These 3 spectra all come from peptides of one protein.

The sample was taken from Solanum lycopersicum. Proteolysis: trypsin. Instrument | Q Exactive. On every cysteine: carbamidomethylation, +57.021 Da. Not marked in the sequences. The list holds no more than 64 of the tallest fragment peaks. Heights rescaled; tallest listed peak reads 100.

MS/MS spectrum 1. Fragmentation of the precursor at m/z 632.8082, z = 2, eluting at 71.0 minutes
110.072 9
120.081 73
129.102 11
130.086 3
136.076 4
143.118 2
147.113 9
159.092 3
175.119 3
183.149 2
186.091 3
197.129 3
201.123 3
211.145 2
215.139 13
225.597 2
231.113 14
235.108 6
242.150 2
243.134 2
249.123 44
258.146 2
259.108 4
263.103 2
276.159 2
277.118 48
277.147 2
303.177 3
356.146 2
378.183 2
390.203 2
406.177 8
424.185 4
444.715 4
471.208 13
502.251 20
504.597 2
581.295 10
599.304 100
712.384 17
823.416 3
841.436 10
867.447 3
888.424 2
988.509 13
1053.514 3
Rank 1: EFFELPPEEK
How sure: 99%
Close rivals: none found
Peak labels: imm(F) (120.081), y1-H2O (129.102), y1-NH3 (130.086), y1 (147.113), internal LP-CO (183.149), internal LP (211.145), internal EL-CO (215.139), internal EL (243.134), a2 (249.123), y2-H2O (258.146), b2-H2O (259.108), y2 (276.159), b2 (277.118), internal PEE (356.146), internal FEL (390.203), b3-H2O (406.177), b3 (424.185), y4 (502.251), y5-H2O (581.295), y5 (599.304), y6 (712.384), y7-H2O (823.416), y7 (841.436), y8 (988.509)

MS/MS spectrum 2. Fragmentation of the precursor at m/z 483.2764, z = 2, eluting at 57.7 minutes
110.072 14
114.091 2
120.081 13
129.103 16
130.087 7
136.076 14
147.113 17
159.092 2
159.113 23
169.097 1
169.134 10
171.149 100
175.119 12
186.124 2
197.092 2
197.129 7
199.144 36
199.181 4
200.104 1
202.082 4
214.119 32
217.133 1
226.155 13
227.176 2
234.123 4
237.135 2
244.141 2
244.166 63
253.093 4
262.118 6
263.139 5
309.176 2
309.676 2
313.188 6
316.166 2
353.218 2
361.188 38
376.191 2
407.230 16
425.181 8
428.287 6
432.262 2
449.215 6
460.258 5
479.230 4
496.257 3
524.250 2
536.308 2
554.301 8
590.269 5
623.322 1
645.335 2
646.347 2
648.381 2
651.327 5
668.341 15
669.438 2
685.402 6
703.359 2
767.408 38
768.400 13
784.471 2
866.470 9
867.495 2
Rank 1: VVVNFYPK
How sure: 99%
Close rivals: none found
Peak labels: imm(F) (120.081), y1-H2O (129.103), y1-NH3 (130.087), imm(Y) (136.076), y1 (147.113), a2 (171.149), internal VN-CO (186.124), b2 (199.144), internal VN (214.119), y2-H2O (226.155), internal NF-CO (234.123), y2 (244.166), internal NF (262.118), internal VVN (313.188), internal VNF (361.188), y3 (407.230), internal NFY (425.181), internal VVNF (460.258), internal VNFY (524.250), y4 (554.301), y5 (668.341), y6 (767.408), y7 (866.470)

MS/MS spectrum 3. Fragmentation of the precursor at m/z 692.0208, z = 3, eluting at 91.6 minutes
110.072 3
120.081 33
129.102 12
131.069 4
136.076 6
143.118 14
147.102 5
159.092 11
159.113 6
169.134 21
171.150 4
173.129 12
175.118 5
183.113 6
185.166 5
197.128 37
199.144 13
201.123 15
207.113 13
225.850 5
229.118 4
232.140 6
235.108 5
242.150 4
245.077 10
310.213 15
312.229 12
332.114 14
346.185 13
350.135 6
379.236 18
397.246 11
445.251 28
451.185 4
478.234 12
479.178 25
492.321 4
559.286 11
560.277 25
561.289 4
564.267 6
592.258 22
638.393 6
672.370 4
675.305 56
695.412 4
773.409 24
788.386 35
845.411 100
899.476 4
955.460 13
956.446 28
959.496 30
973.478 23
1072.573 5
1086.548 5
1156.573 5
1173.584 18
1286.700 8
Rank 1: FSDEIPVISLQGIDDVNGR
How sure: 99%
Close rivals: none found
Peak labels: imm(F) (120.081), internal PV-CO (169.134), internal IS-CO (173.129), y1 (175.118), internal IS-H2O (183.113), internal PV (197.128), internal IS (201.123), a2 (207.113), internal ID (229.118), y2 (232.140), b2 (235.108), internal LQ (242.150), internal DE (245.077), internal IPV (310.213), y3 (346.185), b3 (350.135), internal PVIS (397.246), y4 (445.251), a4 (451.185), y9-H2O²⁺ (478.234), b4 (479.178), y5 (560.277), a5 (564.267), b5 (592.258), y6 (675.305), b7 (788.386), y8 (845.411), y9-H2O (955.460), y9-NH3 (956.446), y9 (973.478), y10 (1086.548), y11-NH3 (1156.573), y11 (1173.584)
Probably mixed in: VVLLWTLSPAER [z=2] - b2 (199.144), b3 (312.229), y5 (559.286), y6 (672.370), y7 (773.409), y8 (959.496), y9 (1072.573)

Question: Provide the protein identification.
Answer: Flavanone 3-dioxygenase (F3H, A0A3Q7F6V7).

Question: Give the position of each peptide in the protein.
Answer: FSDEIPVISLQGIDDVNGR (34-52), EFFELPPEEK (91-100), VVVNFYPK (197-204).

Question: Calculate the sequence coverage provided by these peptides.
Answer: They cover 37 of 362 residues (10%).